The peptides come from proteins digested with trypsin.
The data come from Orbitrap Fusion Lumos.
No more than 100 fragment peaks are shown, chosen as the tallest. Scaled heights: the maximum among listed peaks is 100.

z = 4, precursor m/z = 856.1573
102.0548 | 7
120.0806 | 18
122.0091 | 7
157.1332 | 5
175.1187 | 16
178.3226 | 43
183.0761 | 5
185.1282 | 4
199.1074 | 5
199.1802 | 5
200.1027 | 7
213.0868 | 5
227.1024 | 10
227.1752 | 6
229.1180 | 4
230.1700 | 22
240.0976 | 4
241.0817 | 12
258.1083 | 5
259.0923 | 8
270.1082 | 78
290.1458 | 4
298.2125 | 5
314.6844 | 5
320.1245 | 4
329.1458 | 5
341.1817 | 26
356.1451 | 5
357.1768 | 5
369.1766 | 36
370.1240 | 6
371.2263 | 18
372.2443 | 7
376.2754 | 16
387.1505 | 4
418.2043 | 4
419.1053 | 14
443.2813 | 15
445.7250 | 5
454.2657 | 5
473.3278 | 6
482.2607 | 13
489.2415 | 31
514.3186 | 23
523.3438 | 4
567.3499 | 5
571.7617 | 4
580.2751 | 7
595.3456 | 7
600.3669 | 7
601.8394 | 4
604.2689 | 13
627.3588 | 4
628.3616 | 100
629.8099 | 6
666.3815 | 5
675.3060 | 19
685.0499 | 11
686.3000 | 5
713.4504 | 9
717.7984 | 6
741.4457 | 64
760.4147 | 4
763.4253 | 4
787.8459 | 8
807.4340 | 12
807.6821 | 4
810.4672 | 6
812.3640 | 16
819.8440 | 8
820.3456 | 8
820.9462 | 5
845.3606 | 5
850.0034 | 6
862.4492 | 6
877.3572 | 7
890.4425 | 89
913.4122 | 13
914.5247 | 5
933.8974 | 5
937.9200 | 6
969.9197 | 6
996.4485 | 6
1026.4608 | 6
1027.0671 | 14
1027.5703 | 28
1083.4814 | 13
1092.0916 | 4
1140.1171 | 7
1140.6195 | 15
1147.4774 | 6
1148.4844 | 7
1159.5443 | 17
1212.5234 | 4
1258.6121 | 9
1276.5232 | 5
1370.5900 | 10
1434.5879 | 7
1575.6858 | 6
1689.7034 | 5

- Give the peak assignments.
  {"175.12": "y1 +R", "290.15": "y2 +D", "418.20": "y3 +Q", "489.24": "y4 +A", "604.27": "y5 +D", "675.31": "y6 +A", "812.36": "y7 +H", "913.41": "y8 +T", "1147.48": "y10 +SM(ox)", "1276.52": "y11 +E", "1434.59": "y13 +GT", "717.80": "y13++", "819.84": "y15++ +GF", "877.36": "y16++ +D", "933.90": "y17++ +I", "372.24": "b2 +(tmt)-AA", "443.28": "b3 +A", "514.32": "b4 +A", "628.36": "b5 +N", "741.45": "b6 +L", "890.44": "b7 +C(mmts)", "1159.54": "b10 +PGD", "1258.61": "b11 +V", "996.45": "y9-CH4SO", "1083.48": "y10-CH4SO", "1212.52": "y11-CH4SO", "1370.59": "y13-CH4SO", "787.85": "y15-CH4SO++", "1689.70": "y16-CH4SO", "845.36": "y16-CH4SO++", "600.37": "a5", "713.45": "a6", "862.45": "a7", "157.13": "int LA-CO", "185.13": "int LA", "199.18": "int IL-CO", "200.10": "int AQ", "227.18": "int IL", "229.12": "int ID", "258.11": "int ADA", "270.11": "int PGD", "298.21": "int ILA", "320.12": "int DGF", "357.18": "int AIDG", "369.18": "int PGDV", "419.11": "int C(mmts)PGD", "482.26": "int PGDVI", "595.35": "int PGDVIL", "102.05": "E immonium", "120.08": "F immonium", "230.17": "cleaved tag", "820.35": "y15++ 13C", "1148.48": "y10 13C"}

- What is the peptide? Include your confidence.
  (tmt)-AAAANLC(mmts)PGDVILAIDGFGTESM(ox)THADAQDR [0.99]

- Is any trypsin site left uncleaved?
  None.

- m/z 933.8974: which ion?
  It is y17++ at m/z 933.8974: the last 17 residues (IDGFGTESMTHADAQDR), charge 2+.

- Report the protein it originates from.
  PDZ and LIM domain protein 3 (Pdlim3, O70209), residues 38 to 68.